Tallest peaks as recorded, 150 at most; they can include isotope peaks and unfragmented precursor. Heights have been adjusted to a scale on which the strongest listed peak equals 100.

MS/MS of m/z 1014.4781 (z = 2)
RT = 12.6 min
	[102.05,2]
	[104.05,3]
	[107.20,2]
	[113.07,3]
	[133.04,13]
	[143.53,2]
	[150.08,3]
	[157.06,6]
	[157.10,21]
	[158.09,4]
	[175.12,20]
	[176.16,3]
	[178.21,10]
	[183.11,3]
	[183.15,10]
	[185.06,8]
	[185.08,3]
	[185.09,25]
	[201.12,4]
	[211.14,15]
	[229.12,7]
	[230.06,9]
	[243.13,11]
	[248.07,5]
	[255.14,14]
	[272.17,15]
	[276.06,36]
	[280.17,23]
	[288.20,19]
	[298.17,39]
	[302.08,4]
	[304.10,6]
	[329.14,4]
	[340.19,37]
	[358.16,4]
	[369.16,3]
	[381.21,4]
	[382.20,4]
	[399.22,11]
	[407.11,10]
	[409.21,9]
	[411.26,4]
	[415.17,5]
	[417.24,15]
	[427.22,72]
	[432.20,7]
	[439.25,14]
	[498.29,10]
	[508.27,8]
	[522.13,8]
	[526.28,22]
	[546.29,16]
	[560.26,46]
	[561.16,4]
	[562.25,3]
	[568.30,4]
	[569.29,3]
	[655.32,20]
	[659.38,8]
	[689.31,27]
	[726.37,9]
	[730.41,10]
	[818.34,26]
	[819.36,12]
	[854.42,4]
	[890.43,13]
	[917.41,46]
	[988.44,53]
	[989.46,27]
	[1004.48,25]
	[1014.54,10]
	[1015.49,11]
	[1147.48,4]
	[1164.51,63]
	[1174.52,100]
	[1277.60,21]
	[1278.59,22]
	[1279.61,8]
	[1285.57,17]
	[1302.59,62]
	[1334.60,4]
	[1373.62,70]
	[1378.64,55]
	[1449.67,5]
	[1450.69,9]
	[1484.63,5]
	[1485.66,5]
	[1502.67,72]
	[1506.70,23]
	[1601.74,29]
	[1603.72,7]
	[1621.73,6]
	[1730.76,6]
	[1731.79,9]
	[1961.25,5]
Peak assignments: 175.12 y_1+ +R, 272.17 y_2+ +P, 432.20 y_3+ +C[Carbamidomethyl], 560.26 y_5+ +GA, 689.31 y_6+ +E, 818.34 y_7+ +E, 917.41 y_8+ +V, 988.44 y_9+ +A, 1174.52 y_10+ +W, 1302.59 y_11+ +Q, 1373.62 y_12+ +A, 1502.67 y_13+ +E, 1601.74 y_14+ +V, 1730.76 y_15+ +E, 185.09 b_2+ +SP, 298.17 b_3+ +L, 427.22 b_4+ +E, 526.28 b_5+ +V, 655.32 b_6+ +E, 726.37 b_7+ +A, 854.42 b_8+ +Q, 158.09 y_1-NH3+, 255.14 y_2-NH3+, 415.17 y_3-NH3+, 1285.57 y_11-NH3+, 280.17 b_3-H2O+, 409.21 b_4-H2O+, 508.27 b_5-H2O+, 1450.69 b_13-H2O+, 157.10 a_2+, 399.22 a_4+, 498.29 a_5+, 183.15 PL-CO internal, 201.12 EV-CO internal, 211.14 PL internal, 229.12 EV internal, 243.13 LE internal, 329.14 EAQ internal, 340.19 PLE internal, 439.25 PLEV internal, 568.30 PLEVE internal, 102.05 imm(E), 133.04 imm(C(cam))
Best candidate: SPLEVEAQWAVEEGAC[Carbamidomethyl]PR
Estimated confidence: very strong
Mods: carbamidomethylation on C16 | Elemental formula: C87H134N24O30S | Monoisotopic mass: 2026.9418 Da | Explained intensity: 65% | Cleavages seen: 15 of 17 | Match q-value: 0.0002 | Neutral mass: 2026.942 Da | Order not fixed by the main ion series: S1-P2, G14-A15

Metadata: The data also served to build spectral libraries for DIA and PRM assays of SARS-CoV-2 proteins. Cell line proteomes, likely fractionated for deep coverage and in part stable isotope labelled; LC-MS/MS on Orbitrap Fusion Lumos; reprocessed with MaxQuant. The sample was digested using trypsin. Mass spectrometer used: Orbitrap Fusion Lumos.